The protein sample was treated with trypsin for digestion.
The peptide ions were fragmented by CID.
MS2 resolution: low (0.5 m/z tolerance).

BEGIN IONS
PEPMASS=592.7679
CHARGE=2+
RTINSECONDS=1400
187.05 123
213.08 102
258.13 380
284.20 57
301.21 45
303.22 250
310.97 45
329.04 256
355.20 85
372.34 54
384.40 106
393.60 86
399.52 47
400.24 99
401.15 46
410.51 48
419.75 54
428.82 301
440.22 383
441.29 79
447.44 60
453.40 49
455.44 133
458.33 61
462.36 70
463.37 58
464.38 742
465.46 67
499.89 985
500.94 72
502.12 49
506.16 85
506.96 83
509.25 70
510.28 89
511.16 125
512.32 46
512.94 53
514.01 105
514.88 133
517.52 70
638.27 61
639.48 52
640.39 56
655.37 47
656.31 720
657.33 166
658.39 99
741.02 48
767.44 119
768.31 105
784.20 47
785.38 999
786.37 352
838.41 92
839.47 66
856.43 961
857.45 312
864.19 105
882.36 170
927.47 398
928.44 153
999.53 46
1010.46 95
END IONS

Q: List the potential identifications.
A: DAAAAEESHQR
Match confidence: confident, 99%

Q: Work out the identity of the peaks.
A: y2 303.22, y3 440.22, y5 656.31, y6 785.38, y7 856.43, y7^2 428.82, y8 927.47, y8^2 464.38, y9^2 499.89, b2 187.05, b3 258.13, b5 400.24, b9 882.36, b10 1010.46, y4-18 509.25, y4-17 510.28, y5-18 638.27, y6-18 767.44, y6-18^2 384.40, y7-18 838.41, y8-18^2 455.44, b6-18 511.16, b7-18 640.39, a4 301.21, b4 or y5^2 329.04, y3 isotope 441.29, b6-18 isotope 512.32, y5 isotope 657.33, y6 isotope 786.37, y7 isotope 857.45, y8 isotope 928.44

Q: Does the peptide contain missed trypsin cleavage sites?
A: There are none.

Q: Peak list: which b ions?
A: b2, b3, b5, b9 and b10.

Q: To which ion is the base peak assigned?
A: The peak at m/z 785.38 is assigned to y6, which represents the last 6 residues (EESHQR), charge 1+.